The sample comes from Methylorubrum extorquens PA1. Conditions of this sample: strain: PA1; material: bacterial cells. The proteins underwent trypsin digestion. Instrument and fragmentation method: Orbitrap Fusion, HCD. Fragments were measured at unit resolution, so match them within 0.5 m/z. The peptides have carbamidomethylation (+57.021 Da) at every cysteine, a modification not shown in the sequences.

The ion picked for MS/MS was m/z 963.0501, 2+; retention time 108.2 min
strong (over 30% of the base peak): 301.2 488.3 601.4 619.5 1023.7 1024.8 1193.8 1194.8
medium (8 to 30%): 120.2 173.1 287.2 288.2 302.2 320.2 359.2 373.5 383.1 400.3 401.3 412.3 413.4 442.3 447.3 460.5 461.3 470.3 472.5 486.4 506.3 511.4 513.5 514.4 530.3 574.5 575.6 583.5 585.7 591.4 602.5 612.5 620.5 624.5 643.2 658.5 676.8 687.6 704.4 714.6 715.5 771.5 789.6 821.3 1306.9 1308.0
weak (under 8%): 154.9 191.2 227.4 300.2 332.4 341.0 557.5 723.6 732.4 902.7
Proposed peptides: {"FATADLIGLPWQVIVGPK": "secure"}
Mods: none; Chemical formula: C93H145N21O23; Intensity explained: 63%; Backbone bonds with an ion: 10 of 17; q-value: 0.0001; Measured neutral mass: 1924.086 Da; Order not shown by the fragments: F1-T3, A4-D5, P10-Q12, G16-K18
Labelled peaks:
191.2 a2
227.4 y2-NH3
301.2 y3
320.2 b3
373.5 b4-H2O
400.3 y4
488.3 b5-H2O
506.3 b5
513.5 y5
591.4 a6
601.4 b6-H2O
602.5 b6-H2O+i
612.5 y6
619.5 b6
620.5 b6+i
704.4 a7
714.6 b7-H2O
715.5 b7-H2O+i
723.6 y7-NH3
732.4 b7
771.5 b8-H2O
789.6 b8
902.7 b9
1023.7 y9
1024.8 y9+i
1193.8 y11
1194.8 y11+i
1306.9 y12